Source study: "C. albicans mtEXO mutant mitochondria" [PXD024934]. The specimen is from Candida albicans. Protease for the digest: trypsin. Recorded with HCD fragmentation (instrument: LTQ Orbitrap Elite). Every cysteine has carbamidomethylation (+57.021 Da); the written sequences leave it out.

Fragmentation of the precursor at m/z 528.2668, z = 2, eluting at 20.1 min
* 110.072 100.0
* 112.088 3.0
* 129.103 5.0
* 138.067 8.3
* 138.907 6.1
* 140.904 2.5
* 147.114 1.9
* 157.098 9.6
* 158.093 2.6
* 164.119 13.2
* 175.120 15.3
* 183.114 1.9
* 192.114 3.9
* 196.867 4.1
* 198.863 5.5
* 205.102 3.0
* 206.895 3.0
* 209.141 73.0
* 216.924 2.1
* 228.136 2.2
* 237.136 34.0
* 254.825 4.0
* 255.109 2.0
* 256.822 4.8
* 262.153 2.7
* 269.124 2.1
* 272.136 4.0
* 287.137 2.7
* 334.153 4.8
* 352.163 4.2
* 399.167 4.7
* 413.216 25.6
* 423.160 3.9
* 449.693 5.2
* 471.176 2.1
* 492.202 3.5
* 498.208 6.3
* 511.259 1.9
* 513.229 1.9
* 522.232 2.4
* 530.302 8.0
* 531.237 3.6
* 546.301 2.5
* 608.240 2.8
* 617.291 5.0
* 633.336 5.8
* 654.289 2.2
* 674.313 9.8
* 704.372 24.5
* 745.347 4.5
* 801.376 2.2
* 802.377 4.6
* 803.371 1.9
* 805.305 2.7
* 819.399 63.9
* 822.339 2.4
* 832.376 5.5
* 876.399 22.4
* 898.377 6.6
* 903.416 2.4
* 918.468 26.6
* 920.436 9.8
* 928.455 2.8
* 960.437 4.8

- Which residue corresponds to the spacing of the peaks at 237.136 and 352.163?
  The gap is 115.027, which matches aspartate (D), residue mass 115.027.

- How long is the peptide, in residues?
  10 residues long.

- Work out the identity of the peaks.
  y1 (175.120), y5 (546.301), y6 (633.336), y7 (704.372), y8 (819.399), y9 (918.468), b2 (237.136), b3 (352.163), b7 (654.289), y1-17 (158.093), y2-17 (272.136), y8-17 (802.377), b3-18 (334.153), a2 (209.141), int IN (228.136), imm(H) (110.072), imm(R-17) (112.088)

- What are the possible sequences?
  {"HVDASGSINR": "high"}

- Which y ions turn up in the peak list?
  y1, y5, y6, y7, y8 and y9.

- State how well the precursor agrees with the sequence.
  Taking 528.2651 as the calculated m/z, the error equals +3.3 ppm.

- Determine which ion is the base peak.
  Peak m/z 110.072 -> imm(H): the immonium ion of histidine.